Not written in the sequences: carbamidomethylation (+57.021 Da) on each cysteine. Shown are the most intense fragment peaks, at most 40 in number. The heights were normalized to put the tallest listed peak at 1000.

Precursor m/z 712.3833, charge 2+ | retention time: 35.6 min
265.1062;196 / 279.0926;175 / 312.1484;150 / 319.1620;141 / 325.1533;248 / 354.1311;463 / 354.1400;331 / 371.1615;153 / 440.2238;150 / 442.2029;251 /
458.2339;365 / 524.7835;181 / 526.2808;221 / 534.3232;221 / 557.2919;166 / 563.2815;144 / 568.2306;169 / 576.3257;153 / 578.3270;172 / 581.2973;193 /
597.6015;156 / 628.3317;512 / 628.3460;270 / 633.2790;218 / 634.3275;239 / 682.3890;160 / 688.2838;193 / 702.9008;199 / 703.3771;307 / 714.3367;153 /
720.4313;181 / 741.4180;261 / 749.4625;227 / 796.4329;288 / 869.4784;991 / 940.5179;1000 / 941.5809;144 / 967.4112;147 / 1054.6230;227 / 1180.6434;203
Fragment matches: 458.2339 is y4; 628.3460 is y6 +GL; 741.4180 is y7 +L; 869.4784 is y9 +GA; 940.5179 is y10 +A; 371.1615 is b5; 796.4329 is b10; 440.2238 is y4-H2O; 354.1400 is b5-NH3; 703.3771 is precursor-H2O++
Best candidate: ANGGAIAGALGLPADR
Chance of being right: 90%
Also possible: -
PTMs: none; Elemental formula: C60H102N20O20; Share of listed intensity explained: 40%; Backbone bonds with an ion: 6 of 15; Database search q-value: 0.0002; From protein: Translocation and assembly module TamB C-terminal domain-containing protein (CCNA_01676, A0A0H3C8I6); Organism: Caulobacter vibrioides; Specificity: one end was not made by the enzyme; Stretches of unproven order: A1-A5, G8-A9, G11-L12, P13-R16

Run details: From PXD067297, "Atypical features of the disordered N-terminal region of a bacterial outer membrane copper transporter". The sample is from Caulobacter vibrioides NA1000. Sample conditions: strain: NA1000; medium: PYE. The peptides come from proteins digested with trypsin. Acquisition instrument: timsTOF Pro.